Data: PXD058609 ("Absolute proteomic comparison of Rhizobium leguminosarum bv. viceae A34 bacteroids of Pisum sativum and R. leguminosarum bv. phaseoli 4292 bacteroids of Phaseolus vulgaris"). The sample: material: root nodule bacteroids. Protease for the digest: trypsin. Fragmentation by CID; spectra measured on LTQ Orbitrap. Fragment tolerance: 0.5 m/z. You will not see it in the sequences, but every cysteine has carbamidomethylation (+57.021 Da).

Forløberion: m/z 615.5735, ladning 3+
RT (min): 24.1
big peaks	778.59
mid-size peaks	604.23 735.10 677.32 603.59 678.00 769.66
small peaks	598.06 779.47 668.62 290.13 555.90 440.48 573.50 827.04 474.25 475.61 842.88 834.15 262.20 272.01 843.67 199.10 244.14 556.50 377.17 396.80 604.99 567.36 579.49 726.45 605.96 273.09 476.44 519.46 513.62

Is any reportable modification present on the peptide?
No, none.

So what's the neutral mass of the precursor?
A neutral mass of 1843.699 Da follows from (m/z − 1.00728) × 3.

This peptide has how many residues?
It has 15 residues.

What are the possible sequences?
CESDENCASACRTER
Confidence: very strong
Competing matches: nothing close

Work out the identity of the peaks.
440.48 is y7++, 555.90 is y9++, 677.32 is y11++, 778.59 is y13++, 842.88 is y14++, 290.13 is b2, 474.25 is b4-H2O, 735.10 is y12++ or b6, 769.66 is y13-H2O++ or y13-NH3++